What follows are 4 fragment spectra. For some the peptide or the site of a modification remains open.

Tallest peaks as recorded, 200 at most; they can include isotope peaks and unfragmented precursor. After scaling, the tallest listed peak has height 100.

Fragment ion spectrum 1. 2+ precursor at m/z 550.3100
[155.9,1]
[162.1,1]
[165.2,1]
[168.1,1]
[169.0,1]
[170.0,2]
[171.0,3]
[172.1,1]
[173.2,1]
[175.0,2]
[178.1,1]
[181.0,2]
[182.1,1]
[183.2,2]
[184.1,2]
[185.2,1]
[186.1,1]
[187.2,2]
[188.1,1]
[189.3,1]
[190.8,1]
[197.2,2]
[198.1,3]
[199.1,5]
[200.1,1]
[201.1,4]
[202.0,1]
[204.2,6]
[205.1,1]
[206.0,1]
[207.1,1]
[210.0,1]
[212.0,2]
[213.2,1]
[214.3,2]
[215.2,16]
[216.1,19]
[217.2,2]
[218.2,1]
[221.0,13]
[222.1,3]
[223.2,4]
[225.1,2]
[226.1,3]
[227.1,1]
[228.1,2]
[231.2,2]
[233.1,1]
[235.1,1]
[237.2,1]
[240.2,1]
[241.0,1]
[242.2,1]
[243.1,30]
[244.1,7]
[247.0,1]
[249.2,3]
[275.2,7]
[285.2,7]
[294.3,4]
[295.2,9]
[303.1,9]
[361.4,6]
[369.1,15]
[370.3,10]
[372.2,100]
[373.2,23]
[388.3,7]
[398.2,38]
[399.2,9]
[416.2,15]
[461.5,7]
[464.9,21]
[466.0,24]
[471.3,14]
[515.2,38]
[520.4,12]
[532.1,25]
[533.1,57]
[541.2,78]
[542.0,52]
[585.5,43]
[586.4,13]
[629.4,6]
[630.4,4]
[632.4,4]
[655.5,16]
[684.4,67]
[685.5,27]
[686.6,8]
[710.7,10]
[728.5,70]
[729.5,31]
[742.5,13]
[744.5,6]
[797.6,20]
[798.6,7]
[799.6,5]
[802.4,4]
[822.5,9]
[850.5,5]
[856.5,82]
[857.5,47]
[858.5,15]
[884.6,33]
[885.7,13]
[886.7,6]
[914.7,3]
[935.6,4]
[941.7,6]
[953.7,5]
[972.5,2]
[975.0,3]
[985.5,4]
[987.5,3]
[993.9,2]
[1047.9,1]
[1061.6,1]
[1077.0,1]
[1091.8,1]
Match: [+57.0215]-TGSIVNVPAGK, 0.90
Molecular formula: C47H82N14O16
Observed mass: 1098.605 Da
Residues the ladder does not order: P8-A9, G10-K11
Peak annotations: 198.1 -> b2-H2O | 199.1 -> b2-NH3 | 204.2 -> y2 | 216.1 -> b2 | 285.2 -> b3-H2O | 303.1 -> b3 | 372.2 -> y4 | 373.2 -> y4 M+1 | 388.3 -> a4 | 398.2 -> b4-H2O | 399.2 -> b4-H2O M+1 | 416.2 -> b4 | 471.3 -> y5 | 541.2 -> p-H2O^2 | 585.5 -> y6 | 586.4 -> y6 M+1 | 629.4 -> b6 | 684.4 -> y7 | 685.5 -> y7 M+1 | 728.5 -> b7 | 729.5 -> b7 M+1 | 797.6 -> y8 | 798.6 -> y8 M+1 | 884.6 -> y9 | 885.7 -> y9 M+1 | 935.6 -> b10-H2O | 941.7 -> y10

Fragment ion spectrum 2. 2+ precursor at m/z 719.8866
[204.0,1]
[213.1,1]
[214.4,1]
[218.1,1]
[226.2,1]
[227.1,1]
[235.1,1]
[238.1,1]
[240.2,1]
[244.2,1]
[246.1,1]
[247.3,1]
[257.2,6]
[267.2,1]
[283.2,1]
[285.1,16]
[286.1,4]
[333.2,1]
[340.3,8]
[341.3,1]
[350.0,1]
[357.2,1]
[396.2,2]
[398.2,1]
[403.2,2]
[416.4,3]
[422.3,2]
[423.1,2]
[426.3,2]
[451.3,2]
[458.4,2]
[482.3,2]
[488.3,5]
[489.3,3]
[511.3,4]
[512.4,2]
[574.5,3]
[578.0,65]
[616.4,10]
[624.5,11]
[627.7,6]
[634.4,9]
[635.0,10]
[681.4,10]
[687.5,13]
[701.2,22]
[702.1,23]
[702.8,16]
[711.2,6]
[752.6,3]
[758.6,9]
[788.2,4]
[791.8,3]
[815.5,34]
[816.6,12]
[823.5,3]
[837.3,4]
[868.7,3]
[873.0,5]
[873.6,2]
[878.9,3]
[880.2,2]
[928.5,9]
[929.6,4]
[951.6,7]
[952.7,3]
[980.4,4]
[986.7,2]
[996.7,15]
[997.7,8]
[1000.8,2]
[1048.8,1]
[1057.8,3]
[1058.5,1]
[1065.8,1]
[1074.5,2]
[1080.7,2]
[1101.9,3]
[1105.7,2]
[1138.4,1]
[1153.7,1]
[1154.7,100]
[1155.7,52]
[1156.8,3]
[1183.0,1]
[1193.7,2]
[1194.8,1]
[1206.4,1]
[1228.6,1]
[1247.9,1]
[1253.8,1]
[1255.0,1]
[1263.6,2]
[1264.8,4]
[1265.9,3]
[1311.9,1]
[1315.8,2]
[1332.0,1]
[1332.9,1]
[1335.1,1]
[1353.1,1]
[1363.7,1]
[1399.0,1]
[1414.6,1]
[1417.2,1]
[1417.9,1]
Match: [+57.0215]-AGVPELGAAQELAR, 0.75
Observed mass: 1437.759 Da
Peak annotations: 257.2 -> a3 | 285.1 -> b3 | 488.3 -> y4 | 511.3 -> b5 | 578.0 -> y11^2 | 616.4 -> y5 | 624.5 -> b6 | 681.4 -> b7 | 687.5 -> y6 | 711.2 -> p-H2O^2 | 752.6 -> b8 | 758.6 -> y7 | 815.5 -> y8 | 816.6 -> y8 M+1 | 823.5 -> b9 | 928.5 -> y9 | 929.6 -> y9 M+1 | 951.6 -> b10 | 952.7 -> b10 M+1 | 1057.8 -> y10 | 1154.7 -> y11 | 1155.7 -> y11 M+1 | 1264.8 -> b13 | 1265.9 -> b13 M+1

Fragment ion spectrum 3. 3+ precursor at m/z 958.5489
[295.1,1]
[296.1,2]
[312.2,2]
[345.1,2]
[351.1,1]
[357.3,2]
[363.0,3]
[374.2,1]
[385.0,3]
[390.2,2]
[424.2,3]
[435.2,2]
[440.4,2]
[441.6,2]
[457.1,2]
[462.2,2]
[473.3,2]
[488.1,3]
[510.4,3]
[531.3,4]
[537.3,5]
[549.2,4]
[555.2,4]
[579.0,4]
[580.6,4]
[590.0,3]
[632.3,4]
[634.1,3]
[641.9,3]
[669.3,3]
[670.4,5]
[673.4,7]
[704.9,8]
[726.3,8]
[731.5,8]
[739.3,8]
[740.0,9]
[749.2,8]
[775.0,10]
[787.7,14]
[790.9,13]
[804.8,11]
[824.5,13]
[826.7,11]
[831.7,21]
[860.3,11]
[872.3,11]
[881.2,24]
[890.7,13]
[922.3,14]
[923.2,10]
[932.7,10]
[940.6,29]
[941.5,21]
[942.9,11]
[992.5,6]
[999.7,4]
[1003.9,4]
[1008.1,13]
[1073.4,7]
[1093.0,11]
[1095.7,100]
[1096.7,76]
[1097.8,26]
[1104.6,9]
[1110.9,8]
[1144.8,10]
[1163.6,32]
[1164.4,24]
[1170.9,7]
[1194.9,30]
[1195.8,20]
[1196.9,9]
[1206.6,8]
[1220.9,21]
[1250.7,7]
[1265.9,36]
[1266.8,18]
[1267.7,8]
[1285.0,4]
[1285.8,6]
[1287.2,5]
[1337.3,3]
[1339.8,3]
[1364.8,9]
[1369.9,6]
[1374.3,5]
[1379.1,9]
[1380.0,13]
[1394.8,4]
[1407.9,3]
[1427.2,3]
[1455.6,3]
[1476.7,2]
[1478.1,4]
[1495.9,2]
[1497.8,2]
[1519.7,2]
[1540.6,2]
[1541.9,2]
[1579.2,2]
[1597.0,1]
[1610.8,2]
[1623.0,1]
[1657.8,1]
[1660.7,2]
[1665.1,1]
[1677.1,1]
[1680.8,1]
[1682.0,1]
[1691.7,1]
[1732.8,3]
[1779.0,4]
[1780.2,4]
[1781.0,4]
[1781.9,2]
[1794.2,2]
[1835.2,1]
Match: no confident match
Observed mass: 2872.625 Da

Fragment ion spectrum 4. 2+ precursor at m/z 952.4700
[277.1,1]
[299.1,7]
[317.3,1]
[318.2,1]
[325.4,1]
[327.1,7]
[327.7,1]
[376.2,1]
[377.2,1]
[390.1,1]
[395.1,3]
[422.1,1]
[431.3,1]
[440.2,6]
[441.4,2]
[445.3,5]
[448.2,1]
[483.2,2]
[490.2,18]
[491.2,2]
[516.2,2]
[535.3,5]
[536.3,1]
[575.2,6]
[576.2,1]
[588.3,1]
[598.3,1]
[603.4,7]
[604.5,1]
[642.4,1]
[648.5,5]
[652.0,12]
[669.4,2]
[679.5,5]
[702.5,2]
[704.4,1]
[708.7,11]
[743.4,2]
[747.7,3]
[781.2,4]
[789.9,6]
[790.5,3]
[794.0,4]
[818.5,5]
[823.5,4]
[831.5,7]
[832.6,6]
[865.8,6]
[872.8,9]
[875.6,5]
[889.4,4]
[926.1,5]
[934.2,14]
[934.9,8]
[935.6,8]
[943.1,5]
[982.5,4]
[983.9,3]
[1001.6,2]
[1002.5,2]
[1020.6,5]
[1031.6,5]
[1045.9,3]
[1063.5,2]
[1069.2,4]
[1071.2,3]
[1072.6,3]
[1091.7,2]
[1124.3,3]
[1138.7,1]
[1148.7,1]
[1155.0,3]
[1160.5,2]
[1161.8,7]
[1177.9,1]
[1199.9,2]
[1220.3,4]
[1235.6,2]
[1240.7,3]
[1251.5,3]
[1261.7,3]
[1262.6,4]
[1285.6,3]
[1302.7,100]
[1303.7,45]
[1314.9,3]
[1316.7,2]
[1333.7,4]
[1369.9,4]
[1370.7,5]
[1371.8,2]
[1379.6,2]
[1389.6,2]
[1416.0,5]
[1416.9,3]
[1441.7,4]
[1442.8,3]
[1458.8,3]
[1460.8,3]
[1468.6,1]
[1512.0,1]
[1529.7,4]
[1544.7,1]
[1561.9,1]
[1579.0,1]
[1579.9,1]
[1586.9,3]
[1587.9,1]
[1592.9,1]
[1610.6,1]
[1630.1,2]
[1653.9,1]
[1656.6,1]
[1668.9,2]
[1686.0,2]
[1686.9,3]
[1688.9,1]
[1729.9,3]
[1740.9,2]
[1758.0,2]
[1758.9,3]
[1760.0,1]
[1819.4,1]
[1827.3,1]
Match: DIAGTLATEEAEDAAQVAK at M+1, 0.90
Molecular formula: C79H131N21O33
Observed mass: 1902.925 Da (M+1 peak)
Residues the ladder does not order: D1-A7, Q16-K19
Peak annotations: 299.1 -> y3-H2O | 440.2 -> b5-H2O | 441.4 -> b5-H2O M+1 | 445.3 -> y4 | 702.5 -> y7 | 831.5 -> y8 | 872.8 -> b9 | 943.1 -> p-H2O^2 | 1001.6 -> b10 | 1031.6 -> y10 | 1072.6 -> b11 | 1160.5 -> y11 | 1261.7 -> y12 | 1316.7 -> b13 | 1458.8 -> b15 | 1529.7 -> y15-NH3

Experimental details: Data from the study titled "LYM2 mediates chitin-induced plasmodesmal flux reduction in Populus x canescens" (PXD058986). The sample material stems from Populus tremula x Populus alba. The study asks whether poplar LYM2 paralogs and PcLYM2-2 splice variants are made as proteins and bind chitin. Leaf protein extracts of soil-grown grey poplar were enriched on chitin magnetic beads, and the pull-downs were separated by SDS-PAGE, digested in-gel and analysed by LC-MS/MS; there is no control group. Peptides were generated by digestion with trypsin. Instrument | LTQ Orbitrap Velos. Fragments were measured at unit resolution, so match them within 0.5 m/z.